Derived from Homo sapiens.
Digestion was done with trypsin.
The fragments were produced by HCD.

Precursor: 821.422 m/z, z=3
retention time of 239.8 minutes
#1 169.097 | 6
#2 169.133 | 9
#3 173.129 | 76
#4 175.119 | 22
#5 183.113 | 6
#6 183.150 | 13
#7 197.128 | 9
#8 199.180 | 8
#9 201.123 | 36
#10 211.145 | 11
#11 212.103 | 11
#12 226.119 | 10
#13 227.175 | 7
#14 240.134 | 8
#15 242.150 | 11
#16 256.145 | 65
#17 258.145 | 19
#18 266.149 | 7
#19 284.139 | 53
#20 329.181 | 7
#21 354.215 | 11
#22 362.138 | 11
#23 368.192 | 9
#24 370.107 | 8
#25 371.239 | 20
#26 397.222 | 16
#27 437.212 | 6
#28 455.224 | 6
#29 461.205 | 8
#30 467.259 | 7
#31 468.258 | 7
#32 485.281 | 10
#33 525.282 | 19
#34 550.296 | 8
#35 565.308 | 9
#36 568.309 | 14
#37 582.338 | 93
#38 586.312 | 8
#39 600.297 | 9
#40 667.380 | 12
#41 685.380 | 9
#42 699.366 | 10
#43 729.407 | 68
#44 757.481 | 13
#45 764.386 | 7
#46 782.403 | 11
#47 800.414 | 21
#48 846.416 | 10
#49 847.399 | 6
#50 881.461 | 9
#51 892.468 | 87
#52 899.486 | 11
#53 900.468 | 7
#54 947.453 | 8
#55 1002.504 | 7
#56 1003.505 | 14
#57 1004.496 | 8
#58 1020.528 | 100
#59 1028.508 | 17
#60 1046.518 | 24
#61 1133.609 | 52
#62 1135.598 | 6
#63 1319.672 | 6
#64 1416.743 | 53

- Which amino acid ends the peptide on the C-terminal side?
  Arginine, R.

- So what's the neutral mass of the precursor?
  From (m/z − 1.00728) × 3 we get 2461.244 Da.

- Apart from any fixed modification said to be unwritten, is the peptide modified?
  Yes. Reportable: oxidation on M11.

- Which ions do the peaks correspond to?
  169.133 PV-CO internal
173.129 a2
175.119 y1
183.113 b2-H2O
197.128 PV internal
201.123 b2
212.103 PN internal
240.134 b3-H2O
242.150 LQ internal
256.145 PW-CO internal
258.145 b3
284.139 PW internal
329.181 b4
354.215 y3-NH3
362.138 DVM[Oxidation] internal
368.192 b5-H2O
371.239 y3
397.222 PWL internal
455.224 b6-H2O
461.205 VDVM[Oxidation] internal
468.258 y4-NH3
485.281 y4
525.282 PWLQ internal
565.308 y5-NH3
568.309 b7-H2O
582.338 y5
586.312 b7
667.380 b8-H2O
685.380 b8
729.407 y6
782.403 y12²⁺
800.414 b9
881.461 b10-H2O
892.468 y7
899.486 b10
1003.505 y8-NH3
1020.528 y8
1028.508 b11-H2O
1046.518 b11
1133.609 y9
1319.672 y10
1416.743 y11

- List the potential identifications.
  TVGAGSLVDVM[Oxidation]PWLQYFPNPVR
Conf.: high, 99%

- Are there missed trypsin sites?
  Zero missed sites.

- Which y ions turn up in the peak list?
  y1, y3, y4, y5, y6, y7, y8, y9, y10, y11 and y12.

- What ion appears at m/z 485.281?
  For m/z 485.281, the assignment is y4: the last 4 residues (NPVR), charge 1+.

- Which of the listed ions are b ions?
  b2, b3, b4, b7, b8, b9, b10 and b11.